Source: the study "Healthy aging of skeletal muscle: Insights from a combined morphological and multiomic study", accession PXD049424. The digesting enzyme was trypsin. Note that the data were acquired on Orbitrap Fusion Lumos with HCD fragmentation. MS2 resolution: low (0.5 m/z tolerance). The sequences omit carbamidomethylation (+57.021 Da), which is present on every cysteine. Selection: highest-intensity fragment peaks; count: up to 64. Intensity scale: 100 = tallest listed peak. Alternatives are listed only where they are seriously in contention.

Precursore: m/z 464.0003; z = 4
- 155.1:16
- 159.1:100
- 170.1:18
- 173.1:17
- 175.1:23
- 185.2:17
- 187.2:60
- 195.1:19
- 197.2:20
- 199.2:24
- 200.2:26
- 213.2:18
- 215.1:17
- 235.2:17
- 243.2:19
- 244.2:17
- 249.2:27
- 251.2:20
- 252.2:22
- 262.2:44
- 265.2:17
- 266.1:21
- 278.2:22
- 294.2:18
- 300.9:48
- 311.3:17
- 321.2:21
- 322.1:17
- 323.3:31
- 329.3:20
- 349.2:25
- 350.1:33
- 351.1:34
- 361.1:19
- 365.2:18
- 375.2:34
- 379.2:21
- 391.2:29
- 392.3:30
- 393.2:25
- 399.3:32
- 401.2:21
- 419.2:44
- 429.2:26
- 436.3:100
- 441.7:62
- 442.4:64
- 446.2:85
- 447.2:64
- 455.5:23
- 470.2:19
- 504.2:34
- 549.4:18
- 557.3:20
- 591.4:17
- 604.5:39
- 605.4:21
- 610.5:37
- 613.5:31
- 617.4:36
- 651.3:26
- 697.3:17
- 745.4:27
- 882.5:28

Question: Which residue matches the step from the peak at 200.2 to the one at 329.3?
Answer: The separation is 129.1, consistent with glutamate (E) at residue mass 129.0.

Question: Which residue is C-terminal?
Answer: Lysine, written K.

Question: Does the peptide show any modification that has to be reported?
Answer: No, none to report.

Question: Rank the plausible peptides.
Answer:
1. AKELWETLHQLEIDK (0.99)

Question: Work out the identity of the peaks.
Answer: 159.1 imm(W), 200.2 b(2), 262.2 y(2), 329.3 b(3), 375.2 y(3), 379.2 b(6)++, 441.7 y(7)++, 504.2 y(4), 613.5 y(10)++, 617.4 y(5), 745.4 y(6), 882.5 y(7)

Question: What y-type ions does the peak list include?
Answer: y2, y3, y4, y5, y6, y7 and y10.

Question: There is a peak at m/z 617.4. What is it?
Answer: What appears at m/z 617.4 is y(5), namely the last 5 residues (LEIDK), charge 1+.

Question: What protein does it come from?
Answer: Troponin T, fast skeletal muscle (TNNT3, P45378), residues 211 to 225.

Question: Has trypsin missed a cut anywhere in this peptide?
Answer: The missed-cleavage count is 1, with no cut after K2.